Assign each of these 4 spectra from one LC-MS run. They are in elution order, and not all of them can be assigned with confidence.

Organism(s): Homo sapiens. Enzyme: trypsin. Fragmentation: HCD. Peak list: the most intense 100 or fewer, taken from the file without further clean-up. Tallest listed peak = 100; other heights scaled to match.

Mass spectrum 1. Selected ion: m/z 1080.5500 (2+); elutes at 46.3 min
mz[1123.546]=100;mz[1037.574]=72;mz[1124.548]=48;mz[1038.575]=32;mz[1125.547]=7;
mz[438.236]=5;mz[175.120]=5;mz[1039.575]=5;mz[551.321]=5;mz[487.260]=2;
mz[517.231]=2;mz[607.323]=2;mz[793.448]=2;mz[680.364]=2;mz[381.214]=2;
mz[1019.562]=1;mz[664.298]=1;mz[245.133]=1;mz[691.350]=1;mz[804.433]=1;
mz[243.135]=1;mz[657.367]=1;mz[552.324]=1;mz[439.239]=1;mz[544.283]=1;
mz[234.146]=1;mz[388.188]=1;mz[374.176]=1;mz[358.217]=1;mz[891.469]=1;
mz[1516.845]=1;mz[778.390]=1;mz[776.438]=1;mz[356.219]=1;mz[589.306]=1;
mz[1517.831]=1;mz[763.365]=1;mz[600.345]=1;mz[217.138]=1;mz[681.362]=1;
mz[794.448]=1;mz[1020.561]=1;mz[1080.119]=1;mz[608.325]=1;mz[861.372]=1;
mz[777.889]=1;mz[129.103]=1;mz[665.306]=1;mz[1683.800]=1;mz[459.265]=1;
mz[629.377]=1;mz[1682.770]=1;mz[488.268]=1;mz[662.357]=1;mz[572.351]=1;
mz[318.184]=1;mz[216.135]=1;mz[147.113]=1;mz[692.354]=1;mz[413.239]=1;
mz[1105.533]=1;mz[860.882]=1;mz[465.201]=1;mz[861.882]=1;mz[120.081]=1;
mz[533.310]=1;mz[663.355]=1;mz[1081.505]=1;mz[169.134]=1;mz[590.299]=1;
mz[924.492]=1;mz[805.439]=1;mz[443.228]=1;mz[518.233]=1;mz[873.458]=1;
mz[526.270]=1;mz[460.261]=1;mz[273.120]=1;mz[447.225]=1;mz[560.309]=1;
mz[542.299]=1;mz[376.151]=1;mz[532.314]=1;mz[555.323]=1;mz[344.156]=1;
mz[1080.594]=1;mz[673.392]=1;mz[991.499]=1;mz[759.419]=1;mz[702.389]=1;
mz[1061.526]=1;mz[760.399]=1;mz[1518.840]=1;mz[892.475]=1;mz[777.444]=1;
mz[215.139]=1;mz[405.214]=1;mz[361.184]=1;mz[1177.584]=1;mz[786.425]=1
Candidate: Q[Deamidated]YIEFVADRLMLELGFSK 0.65; or QYIEFVADRLMLELGFSK at M+1 0.20
Deamidation and a 13C precursor both add about 1 Da.
Taxon: Homo sapiens
Ion assignments, assuming the first:
| m/z | ion |
|---|---|
| 147.113 | y1 |
| 234.146 | y2 |
| 381.214 | y3 |
| 438.236 | y4 |
| 551.321 | y5 |
| 680.364 | y6 |
| 793.448 | y7 |
| 924.492 | y8 |
| 1037.574 | y9 |
| 1123.546 | b9 |
| 129.103 | y1-H2O |
| 216.135 | y2-H2O |
| 533.310 | y5-H2O |
| 662.357 | y6-H2O |
| 1019.562 | y9-H2O |
| 804.433 | y14-H2O 2+ |
| 388.188 | b3-H2O |
| 517.231 | b4-H2O |
| 664.298 | b5-H2O |
| 763.365 | b6-H2O |
| 1105.533 | b9-H2O |
| 215.139 | int. IE-CO |
| 217.138 | int. LM-CO |
| 243.135 | int. IE |
| 245.133 | int. LM |
| 318.184 | int. FVA |
| 356.219 | int. LEL |
| 358.217 | int. LML |
| 374.176 | int. MLE |
| 405.214 | int. LGFS |
| 413.239 | int. LELG |
| 447.225 | int. EFVA |
| 487.260 | int. LMLE |
| 120.081 | imm. F |
| 439.239 | y4 iso1 |
| 488.268 | int. LMLE iso1 |
| 518.233 | b4-H2O iso1 |
| 552.324 | y5 iso1 |
| 663.355 | y6-H2O iso1 |
| 665.306 | b5-H2O iso1 |
| 681.362 | y6 iso1 |
| 794.448 | y7 iso1 |
| 1020.561 | y9-H2O iso1 |
| 1038.575 | y9 iso1 |
| 1039.575 | y9 iso2 |
| 1124.548 | b9 iso1 |
| 1125.547 | b9 iso2 |

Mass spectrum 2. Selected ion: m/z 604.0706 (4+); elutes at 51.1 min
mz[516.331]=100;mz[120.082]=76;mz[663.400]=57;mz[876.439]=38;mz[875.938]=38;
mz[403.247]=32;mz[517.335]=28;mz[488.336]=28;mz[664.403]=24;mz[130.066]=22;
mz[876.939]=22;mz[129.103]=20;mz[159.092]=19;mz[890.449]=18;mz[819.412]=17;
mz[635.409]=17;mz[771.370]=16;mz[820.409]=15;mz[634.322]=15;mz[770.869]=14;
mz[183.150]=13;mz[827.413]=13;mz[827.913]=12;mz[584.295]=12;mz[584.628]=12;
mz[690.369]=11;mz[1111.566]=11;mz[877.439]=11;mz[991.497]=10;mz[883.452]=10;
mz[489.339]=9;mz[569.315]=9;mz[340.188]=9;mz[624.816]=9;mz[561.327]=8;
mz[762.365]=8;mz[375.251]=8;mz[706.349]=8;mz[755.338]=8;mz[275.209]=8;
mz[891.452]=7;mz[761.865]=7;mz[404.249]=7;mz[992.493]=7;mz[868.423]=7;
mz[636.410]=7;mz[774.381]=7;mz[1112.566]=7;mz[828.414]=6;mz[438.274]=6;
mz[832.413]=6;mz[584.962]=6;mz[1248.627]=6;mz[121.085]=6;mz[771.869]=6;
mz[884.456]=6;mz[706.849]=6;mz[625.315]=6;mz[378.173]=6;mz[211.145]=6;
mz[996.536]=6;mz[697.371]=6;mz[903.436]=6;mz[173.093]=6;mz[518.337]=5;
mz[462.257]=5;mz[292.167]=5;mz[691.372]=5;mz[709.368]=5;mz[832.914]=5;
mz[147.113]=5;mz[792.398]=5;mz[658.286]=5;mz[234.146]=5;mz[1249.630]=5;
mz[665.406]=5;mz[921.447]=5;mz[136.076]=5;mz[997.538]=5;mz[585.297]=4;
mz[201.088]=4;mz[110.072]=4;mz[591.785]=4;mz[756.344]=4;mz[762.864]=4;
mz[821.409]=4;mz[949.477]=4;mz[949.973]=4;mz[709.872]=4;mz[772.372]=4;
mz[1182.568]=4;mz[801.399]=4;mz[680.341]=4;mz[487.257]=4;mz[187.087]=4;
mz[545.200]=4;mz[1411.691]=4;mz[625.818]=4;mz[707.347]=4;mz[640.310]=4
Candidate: RFVIFPIEYHDIWQMYKK 0.99
Modified residues: none
Theoretical neutral mass: 2412.2453 Da
Precursor error: +3.3 ppm
Taxon: Homo sapiens
Ion assignments:
| m/z | ion |
|---|---|
| 147.113 | y1 |
| 275.209 | y2 |
| 438.274 | y3 |
| 569.315 | y4 |
| 697.371 | y5 |
| 883.452 | y6 |
| 996.536 | y7 |
| 1111.566 | y8 |
| 1248.627 | y9 |
| 624.816 | y9 2+ |
| 1411.691 | y10 |
| 706.349 | y10 2+ |
| 770.869 | y11 2+ |
| 827.413 | y12 2+ |
| 875.938 | y13 2+ |
| 584.295 | y13 3+ |
| 949.477 | y14 2+ |
| 403.247 | b3 |
| 516.331 | b4 |
| 663.400 | b5 |
| 709.368 | b11 2+ |
| 129.103 | y1-H2O |
| 680.341 | y5-NH3 |
| 761.865 | y11-H2O 2+ |
| 375.251 | a3 |
| 488.336 | a4 |
| 635.409 | a5 |
| 183.150 | int. PI-CO |
| 211.145 | int. PI |
| 292.167 | int. YK |
| 340.188 | int. PIE |
| 487.257 | int. FPIE |
| 545.200 | int. EYHD |
| 640.310 | int. PIEYH |
| 755.338 | int. PIEYHD |
| 110.072 | imm. H |
| 120.082 | imm. F |
| 136.076 | imm. Y |
| 159.092 | imm. W |
| 121.085 | imm. F iso1 |
| 404.249 | b3 iso1 |
| 489.339 | a4 iso1 |
| 517.335 | b4 iso1 |
| 518.337 | b4 iso2 |
| 584.628 | y13 3+ iso1 |
| 584.962 | y13 3+ iso2 |
| 585.297 | y13 3+ iso3 |
| 625.315 | y9 2+ iso1 |
| 625.818 | y9 2+ iso2 |
| 636.410 | a5 iso1 |
| 664.403 | b5 iso1 |
| 665.406 | b5 iso2 |
| 706.849 | y10 2+ iso1 |
| 707.347 | y10 2+ iso2 |
| 709.872 | b11 2+ iso1 |
| 756.344 | int. PIEYHD iso1 |
| 762.365 | y11-H2O 2+ iso1 |
| 762.864 | y11-H2O 2+ iso2 |
| 771.370 | y11 2+ iso1 |
| 771.869 | y11 2+ iso2 |
| 772.372 | y11 2+ iso3 |
| 827.913 | y12 2+ iso1 |
| 828.414 | y12 2+ iso2 |
| 876.439 | y13 2+ iso1 |
| 876.939 | y13 2+ iso2 |
| 877.439 | y13 2+ iso3 |
| 884.456 | y6 iso1 |
| 949.973 | y14 2+ iso1 |
| 997.538 | y7 iso1 |
| 1112.566 | y8 iso1 |
| 1249.630 | y9 iso1 |

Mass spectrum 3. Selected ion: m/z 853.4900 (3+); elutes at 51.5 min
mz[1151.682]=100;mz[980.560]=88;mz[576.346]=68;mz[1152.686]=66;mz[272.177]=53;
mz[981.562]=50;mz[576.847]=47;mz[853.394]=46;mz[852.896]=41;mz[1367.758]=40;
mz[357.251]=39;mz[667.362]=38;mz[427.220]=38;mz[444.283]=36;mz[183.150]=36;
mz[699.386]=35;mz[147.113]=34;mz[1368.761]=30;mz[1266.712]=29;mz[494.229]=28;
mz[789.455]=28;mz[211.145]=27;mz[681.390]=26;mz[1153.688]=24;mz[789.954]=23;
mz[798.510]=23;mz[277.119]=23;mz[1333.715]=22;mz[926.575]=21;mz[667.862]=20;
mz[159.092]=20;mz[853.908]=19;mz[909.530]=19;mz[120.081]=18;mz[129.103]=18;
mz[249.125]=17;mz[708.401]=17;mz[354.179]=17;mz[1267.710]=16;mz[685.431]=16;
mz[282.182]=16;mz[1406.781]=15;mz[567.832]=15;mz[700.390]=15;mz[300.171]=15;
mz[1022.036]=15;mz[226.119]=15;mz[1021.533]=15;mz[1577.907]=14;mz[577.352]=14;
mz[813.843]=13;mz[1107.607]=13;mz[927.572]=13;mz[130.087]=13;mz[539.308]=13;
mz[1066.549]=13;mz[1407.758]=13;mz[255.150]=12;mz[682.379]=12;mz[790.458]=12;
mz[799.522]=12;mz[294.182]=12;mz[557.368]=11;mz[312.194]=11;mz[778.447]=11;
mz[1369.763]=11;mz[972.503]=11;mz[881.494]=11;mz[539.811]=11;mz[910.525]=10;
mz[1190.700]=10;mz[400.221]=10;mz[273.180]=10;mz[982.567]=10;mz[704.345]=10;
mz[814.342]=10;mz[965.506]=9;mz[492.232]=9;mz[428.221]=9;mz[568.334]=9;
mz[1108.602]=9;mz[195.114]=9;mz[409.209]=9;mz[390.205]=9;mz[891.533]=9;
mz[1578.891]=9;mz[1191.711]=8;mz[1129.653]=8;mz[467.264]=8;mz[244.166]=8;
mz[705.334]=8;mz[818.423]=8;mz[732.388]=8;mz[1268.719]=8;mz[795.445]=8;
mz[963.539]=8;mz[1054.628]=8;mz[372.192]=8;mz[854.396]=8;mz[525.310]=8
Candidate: MLSLRVPLAPITDPQQLQLSPLK 0.90
Modified residues: none
Theoretical neutral mass: 2557.4666 Da
Precursor error: -7.2 ppm
Taxon: Homo sapiens
Ion assignments:
| m/z | ion |
|---|---|
| 147.113 | y1 |
| 357.251 | y3 |
| 444.283 | y4 |
| 557.368 | y5 |
| 685.431 | y6 |
| 798.510 | y7 |
| 926.575 | y8 |
| 1054.628 | y9 |
| 1151.682 | y10 |
| 576.346 | y10 2+ |
| 1266.712 | y11 |
| 1367.758 | y12 |
| 1577.907 | y14 |
| 789.455 | y14 2+ |
| 129.103 | y1-H2O |
| 130.087 | y1-NH3 |
| 567.832 | y10-NH3 2+ |
| 282.182 | int. PLA |
| 294.182 | int. PIT-H2O |
| 312.194 | int. PIT |
| 354.179 | int. PQQ |
| 427.220 | int. PITD |
| 467.264 | int. PQQL |
| 428.221 | int. PITD iso1 |
| 568.334 | y10-NH3 2+ iso1 |
| 576.847 | y10 2+ iso1 |
| 577.352 | y10 2+ iso2 |
| 789.954 | y14 2+ iso1 |
| 790.458 | y14 2+ iso2 |
| 927.572 | y8 iso1 |
| 1152.686 | y10 iso1 |
| 1153.688 | y10 iso2 |
| 1267.710 | y11 iso1 |
| 1268.719 | y11 iso2 |
| 1368.761 | y12 iso1 |
| 1369.763 | y12 iso2 |

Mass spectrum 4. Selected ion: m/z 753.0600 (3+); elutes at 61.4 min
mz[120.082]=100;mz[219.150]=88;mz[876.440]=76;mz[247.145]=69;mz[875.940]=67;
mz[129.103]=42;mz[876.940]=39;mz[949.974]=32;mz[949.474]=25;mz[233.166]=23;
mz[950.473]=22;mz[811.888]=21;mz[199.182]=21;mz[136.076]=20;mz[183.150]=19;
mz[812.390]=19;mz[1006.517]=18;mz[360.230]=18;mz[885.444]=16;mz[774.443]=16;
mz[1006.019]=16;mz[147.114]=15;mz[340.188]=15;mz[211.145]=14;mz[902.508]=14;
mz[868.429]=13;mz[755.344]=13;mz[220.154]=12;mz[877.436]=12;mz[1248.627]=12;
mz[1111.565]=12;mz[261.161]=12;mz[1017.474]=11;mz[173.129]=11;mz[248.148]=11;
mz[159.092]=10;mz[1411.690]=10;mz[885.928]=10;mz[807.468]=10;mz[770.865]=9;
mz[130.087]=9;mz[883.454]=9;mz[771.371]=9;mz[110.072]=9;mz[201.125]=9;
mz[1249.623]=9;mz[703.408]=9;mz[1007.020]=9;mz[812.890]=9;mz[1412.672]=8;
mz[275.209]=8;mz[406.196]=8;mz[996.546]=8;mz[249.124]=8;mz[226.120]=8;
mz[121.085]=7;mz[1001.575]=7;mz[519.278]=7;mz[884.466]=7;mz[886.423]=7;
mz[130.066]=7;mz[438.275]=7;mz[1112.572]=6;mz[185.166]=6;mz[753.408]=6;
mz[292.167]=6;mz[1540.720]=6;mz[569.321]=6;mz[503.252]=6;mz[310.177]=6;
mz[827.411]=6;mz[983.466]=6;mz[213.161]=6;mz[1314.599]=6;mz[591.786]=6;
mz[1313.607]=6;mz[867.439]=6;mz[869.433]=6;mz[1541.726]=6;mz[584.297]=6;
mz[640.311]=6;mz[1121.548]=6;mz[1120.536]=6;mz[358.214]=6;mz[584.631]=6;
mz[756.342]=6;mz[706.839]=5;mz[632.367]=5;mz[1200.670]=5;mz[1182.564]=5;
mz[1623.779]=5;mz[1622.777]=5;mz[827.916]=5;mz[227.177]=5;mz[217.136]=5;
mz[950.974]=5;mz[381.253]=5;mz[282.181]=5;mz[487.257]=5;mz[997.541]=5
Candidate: FVIFPIEYHDIWQMYKK 0.99
Modified residues: none
Theoretical neutral mass: 2256.1442 Da
Precursor error: +6.2 ppm
Taxon: Homo sapiens
Ion assignments:
| m/z | ion |
|---|---|
| 147.114 | y1 |
| 275.209 | y2 |
| 438.275 | y3 |
| 883.454 | y6 |
| 996.546 | y7 |
| 1111.565 | y8 |
| 1248.627 | y9 |
| 1411.690 | y10 |
| 770.865 | y11 2+ |
| 827.411 | y12 2+ |
| 875.940 | y13 2+ |
| 949.474 | y14 2+ |
| 1006.019 | y15 2+ |
| 247.145 | b2 |
| 360.230 | b3 |
| 129.103 | y1-H2O |
| 130.087 | y1-NH3 |
| 983.466 | b15-NH3 2+ |
| 219.150 | a2 |
| 183.150 | int. PI-CO |
| 185.166 | int. VI-CO |
| 211.145 | int. PI |
| 213.161 | int. VI |
| 233.166 | int. IF-CO |
| 261.161 | int. IF |
| 292.167 | int. YK |
| 340.188 | int. PIE |
| 358.214 | int. IFP |
| 406.196 | int. IEY |
| 487.257 | int. FPIE |
| 503.252 | int. PIEY |
| 640.311 | int. PIEYH |
| 755.344 | int. PIEYHD |
| 110.072 | imm. H |
| 120.082 | imm. F |
| 136.076 | imm. Y |
| 159.092 | imm. W |
| 121.085 | imm. F iso1 |
| 220.154 | a2 iso1 |
| 248.148 | b2 iso1 |
| 756.342 | int. PIEYHD iso1 |
| 771.371 | y11 2+ iso1 |
| 827.916 | y12 2+ iso1 |
| 876.440 | y13 2+ iso1 |
| 876.940 | y13 2+ iso2 |
| 877.436 | y13 2+ iso3 |
| 884.466 | y6 iso1 |
| 949.974 | y14 2+ iso1 |
| 950.473 | y14 2+ iso2 |
| 950.974 | y14 2+ iso3 |
| 997.541 | y7 iso1 |
| 1006.517 | y15 2+ iso1 |
| 1007.020 | y15 2+ iso2 |
| 1112.572 | y8 iso1 |
| 1249.623 | y9 iso1 |